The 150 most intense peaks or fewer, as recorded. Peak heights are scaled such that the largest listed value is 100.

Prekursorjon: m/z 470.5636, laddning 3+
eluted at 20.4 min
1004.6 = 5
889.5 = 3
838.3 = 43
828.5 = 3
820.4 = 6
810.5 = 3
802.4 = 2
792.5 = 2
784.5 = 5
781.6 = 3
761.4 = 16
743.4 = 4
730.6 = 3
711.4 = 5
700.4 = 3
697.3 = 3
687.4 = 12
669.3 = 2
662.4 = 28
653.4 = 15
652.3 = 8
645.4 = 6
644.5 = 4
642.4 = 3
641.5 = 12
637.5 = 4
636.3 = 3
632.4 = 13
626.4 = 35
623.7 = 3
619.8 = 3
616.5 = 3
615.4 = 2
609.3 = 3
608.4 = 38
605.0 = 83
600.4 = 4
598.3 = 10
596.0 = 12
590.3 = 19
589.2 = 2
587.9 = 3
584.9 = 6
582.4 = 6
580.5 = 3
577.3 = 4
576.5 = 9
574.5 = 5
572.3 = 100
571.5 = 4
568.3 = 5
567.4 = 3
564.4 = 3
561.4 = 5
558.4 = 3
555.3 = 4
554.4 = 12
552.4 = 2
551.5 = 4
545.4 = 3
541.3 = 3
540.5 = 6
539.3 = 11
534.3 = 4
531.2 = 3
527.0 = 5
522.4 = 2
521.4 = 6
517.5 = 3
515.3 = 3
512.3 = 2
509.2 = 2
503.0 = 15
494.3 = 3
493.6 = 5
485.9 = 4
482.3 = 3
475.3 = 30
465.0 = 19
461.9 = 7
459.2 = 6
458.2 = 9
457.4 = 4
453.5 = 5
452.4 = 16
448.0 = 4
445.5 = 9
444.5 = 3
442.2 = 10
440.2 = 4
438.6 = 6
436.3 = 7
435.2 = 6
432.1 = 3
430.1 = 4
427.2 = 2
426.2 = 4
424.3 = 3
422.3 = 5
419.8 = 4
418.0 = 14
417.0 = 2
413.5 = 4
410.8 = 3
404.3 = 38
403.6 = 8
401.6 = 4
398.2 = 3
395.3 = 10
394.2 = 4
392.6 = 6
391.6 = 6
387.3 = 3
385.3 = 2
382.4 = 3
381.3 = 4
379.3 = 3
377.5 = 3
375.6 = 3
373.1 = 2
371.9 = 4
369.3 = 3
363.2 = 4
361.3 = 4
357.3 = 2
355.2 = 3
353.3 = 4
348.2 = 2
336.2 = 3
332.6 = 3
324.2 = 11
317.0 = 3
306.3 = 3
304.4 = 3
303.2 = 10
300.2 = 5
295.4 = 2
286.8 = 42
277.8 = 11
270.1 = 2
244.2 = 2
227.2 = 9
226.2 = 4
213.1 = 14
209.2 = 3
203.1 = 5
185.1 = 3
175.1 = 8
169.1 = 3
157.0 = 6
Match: SVHAGSSPDPATGAR [secure]
Mods: none; Bond coverage: 9 of 14; Order not fixed by the main ion series: S1-H3, G5-S6, G13-R15
Identified fragments: y6 at 572.3 | b9 at 838.3 | y6^2 at 286.8 | y4 at 404.3 | b7-H2O at 608.4 | b7 at 626.4 | y5 at 475.3 | y7 at 687.4 | b12^2 or y6-H2O at 554.4 | b3 at 324.2 | b6 at 539.3 | b4 at 395.3 | y3 at 303.2 | y5-NH3 at 458.2 | y8 at 784.5 | b7-H2O 13C at 609.3

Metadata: Recorded for this sample: run type: fraction series; organism: Candidatus Nanohaloarchaeum antarcticus with Halorubrum lacusprofundi (enrichment co-culture); material: cells (whole cell protein extract); extract: SDS-PAGE gel slice, in-gel trypsin digest; fraction: gel slice below 52 kDa. Digestion enzyme: trypsin. Recorded on Orbitrap Fusion Lumos. Expect fragment mass errors of up to 0.5 m/z.